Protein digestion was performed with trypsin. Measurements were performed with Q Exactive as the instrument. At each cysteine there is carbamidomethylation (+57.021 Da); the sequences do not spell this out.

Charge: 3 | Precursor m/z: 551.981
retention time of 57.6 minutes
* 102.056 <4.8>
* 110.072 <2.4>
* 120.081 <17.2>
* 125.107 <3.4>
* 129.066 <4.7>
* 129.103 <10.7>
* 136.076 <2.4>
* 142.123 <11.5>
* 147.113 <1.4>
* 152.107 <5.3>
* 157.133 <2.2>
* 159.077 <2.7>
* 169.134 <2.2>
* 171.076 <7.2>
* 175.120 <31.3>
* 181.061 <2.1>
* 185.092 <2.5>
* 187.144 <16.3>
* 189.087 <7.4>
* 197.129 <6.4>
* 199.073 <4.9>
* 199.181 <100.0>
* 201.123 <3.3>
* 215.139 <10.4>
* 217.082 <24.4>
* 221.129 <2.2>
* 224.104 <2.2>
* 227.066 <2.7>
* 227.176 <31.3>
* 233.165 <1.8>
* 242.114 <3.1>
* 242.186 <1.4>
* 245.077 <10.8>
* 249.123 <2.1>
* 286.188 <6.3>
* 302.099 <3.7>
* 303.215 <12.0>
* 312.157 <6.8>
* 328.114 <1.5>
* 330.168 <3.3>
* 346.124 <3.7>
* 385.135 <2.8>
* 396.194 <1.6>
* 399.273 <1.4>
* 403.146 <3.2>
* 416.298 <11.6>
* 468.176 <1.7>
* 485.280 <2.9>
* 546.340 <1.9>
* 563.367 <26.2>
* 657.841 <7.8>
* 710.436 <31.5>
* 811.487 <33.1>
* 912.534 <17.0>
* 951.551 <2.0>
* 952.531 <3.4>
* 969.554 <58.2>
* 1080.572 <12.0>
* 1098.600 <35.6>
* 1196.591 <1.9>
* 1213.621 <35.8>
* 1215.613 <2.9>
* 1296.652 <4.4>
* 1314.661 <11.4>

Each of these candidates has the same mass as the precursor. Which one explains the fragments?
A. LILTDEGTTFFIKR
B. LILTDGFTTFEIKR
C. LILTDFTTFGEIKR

A - LILTDEGTTFFIKR. A count of matched b and y ions gives 14 for A, 8 for B and 8 for C.

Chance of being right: 0.99
Identified fragments:
- a(2), 199.181
- y(8), 969.554
- y(10), 1213.621
- y(9), 1098.600
- y(6), 811.487
- y(5), 710.436
- b(2), 227.176
- y(1), 175.120
- y(4), 563.367
- int(TD), 217.082
- F immonium, 120.081
- y(7), 912.534
- int(LT-28), 187.144
- y(2), 303.215
- y(3), 416.298
- y(11), 1314.661
- int(DE), 245.077
- int(LT), 215.139
- y(11)^2+, 657.841
- int(TD-28), 189.087
- int(LTD-18), 312.157
- int(LT-18), 197.129
- y(2)-17, 286.188
- int(TD-18), 199.073
- E immonium, 102.056
- y(11)-18, 1296.652
- int(TDE), 346.124
- int(DEG), 302.099
- y(8)-17, 952.531
- int(LTD), 330.168
- int(TDEG), 403.146
- y(8)^2+, 485.280
- int(GT), 159.077
- int(DE-18), 227.066
- int(TF-28), 221.129
- int(TF), 249.123
- y(8)-18, 951.551
- y(10)-17, 1196.591
- y(4)-17, 546.340
- int(TFF), 396.194
- int(TDE-18), 328.114
- y(3)-17, 399.273
- int(IK), 242.186